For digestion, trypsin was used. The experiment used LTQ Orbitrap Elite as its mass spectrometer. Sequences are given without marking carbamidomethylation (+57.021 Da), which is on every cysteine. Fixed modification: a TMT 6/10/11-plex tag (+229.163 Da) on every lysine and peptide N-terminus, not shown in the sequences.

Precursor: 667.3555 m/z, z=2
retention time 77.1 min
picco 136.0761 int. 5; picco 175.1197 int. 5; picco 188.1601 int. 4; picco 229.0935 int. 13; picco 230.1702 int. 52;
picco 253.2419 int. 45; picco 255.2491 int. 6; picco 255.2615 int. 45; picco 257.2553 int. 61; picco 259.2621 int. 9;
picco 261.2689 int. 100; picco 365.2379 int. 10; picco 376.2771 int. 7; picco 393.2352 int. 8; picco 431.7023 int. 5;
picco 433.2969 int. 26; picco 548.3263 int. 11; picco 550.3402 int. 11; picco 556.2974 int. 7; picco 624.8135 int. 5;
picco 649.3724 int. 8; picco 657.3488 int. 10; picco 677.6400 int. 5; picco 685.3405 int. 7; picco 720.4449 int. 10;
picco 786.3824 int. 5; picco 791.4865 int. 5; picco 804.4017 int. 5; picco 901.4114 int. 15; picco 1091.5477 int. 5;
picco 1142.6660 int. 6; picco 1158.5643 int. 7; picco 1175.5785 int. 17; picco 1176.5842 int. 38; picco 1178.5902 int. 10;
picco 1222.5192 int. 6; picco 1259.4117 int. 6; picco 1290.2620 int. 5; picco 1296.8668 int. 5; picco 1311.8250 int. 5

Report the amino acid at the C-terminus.
The residue is lysine (K).

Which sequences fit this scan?
YYETN[+0.9840]GK (very strong)

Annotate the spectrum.
ion	m/z
imm Y	136.0761
tag ion	230.1702
a1	365.2379
y1	376.2771
b1	393.2352
y2	433.2969
y3	548.3263
b2	556.2974
y4	649.3724
a3	657.3488
b3	685.3405
b4	786.3824
b5	901.4114

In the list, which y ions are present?
y1, y2, y3 and y4.